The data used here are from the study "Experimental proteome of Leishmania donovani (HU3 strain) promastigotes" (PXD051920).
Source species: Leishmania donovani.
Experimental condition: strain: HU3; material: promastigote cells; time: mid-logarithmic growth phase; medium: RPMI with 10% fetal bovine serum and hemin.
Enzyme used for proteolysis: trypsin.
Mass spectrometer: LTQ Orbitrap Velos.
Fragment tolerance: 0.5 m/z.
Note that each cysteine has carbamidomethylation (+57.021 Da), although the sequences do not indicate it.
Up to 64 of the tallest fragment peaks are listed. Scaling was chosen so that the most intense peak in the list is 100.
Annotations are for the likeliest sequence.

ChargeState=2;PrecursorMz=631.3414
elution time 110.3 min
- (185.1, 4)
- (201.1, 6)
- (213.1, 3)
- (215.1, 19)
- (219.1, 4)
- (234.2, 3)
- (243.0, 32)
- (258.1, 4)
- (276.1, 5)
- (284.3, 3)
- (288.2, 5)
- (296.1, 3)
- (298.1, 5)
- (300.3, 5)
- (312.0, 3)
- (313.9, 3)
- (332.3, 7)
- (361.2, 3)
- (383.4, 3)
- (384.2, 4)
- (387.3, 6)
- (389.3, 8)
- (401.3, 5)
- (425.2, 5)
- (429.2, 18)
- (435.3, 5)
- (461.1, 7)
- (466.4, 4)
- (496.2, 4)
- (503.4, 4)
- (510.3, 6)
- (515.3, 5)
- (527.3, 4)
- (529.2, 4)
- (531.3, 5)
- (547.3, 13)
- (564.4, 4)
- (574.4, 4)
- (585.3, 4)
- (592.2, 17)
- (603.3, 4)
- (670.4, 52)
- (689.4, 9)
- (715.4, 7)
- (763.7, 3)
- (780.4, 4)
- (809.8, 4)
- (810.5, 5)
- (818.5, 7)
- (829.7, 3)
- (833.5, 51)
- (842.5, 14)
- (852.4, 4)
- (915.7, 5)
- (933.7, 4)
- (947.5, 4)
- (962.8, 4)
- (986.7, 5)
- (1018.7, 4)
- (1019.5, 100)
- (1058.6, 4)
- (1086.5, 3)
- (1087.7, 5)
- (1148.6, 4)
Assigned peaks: 215.1 a2, 243.0 b2, 258.1 y2-H2O, 276.1 y2, 300.3 b3, 389.3 y3, 401.3 a4, 429.2 b4, 574.4 b5-H2O, 592.2 b5, 670.4 y6, 689.4 b6, 833.5 y7, 986.7 b9, 1019.5 y9, 1148.6 y10
Leading candidate: IEGEYPALLEK - 0.99
Formula: C58H92N12O19; Monoisotopic mass: 1260.6602 Da; Error: +6.4 ppm; Matched intensity: 60%; Bond coverage: 8 of 10; Protein's organism: Leishmania donovani; Observed mass: 1260.668 Da